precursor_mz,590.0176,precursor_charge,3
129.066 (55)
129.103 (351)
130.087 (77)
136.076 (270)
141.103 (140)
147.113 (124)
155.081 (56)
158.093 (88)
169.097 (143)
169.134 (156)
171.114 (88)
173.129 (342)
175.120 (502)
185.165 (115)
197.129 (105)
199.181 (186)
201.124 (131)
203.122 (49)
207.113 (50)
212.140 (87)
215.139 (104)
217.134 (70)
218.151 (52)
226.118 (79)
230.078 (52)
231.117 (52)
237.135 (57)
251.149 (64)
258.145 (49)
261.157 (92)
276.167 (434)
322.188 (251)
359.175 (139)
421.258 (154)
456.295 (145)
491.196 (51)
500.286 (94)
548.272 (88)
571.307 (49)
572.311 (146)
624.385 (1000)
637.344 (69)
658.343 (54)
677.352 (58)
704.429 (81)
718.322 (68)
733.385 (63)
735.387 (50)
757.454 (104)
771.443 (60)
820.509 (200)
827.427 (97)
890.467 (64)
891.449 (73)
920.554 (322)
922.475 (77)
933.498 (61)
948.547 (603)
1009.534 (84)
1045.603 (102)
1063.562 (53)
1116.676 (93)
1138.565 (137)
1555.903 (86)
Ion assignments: y1 +R at 175.120 | y4 +PAL at 456.295 | y6 +PA at 624.385 | y8 +PV at 820.509 | y14 at 1555.903 | b6 at 704.429 | b8 +PF at 948.547 | b9 +P at 1045.603 | y1-NH3 at 158.093 | a2 at 185.165 | a8 at 920.554
Best match: VLHRPTPFPVPAPALR [90%]
Monoisotopic mass: 1767.0308 Da
Cleavages seen: 7 of 15
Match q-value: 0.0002
Neutral mass: 1767.031 Da
Order taken from the database: V1-L2, H3-T6, P7-F8, P11-A12, P13-L15

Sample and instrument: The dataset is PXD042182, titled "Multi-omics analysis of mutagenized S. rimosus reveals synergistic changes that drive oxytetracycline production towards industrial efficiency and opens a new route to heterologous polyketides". This one is from Streptomyces rimosus subsp. rimosus. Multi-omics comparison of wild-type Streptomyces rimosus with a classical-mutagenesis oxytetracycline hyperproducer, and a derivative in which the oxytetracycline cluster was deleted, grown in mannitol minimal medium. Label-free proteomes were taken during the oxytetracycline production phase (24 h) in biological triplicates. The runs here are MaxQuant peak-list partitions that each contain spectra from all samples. Digestion: trypsin. Tandem mass spectra were obtained on Q Exactive HF. Note that fragments of known charge are reported as if singly charged.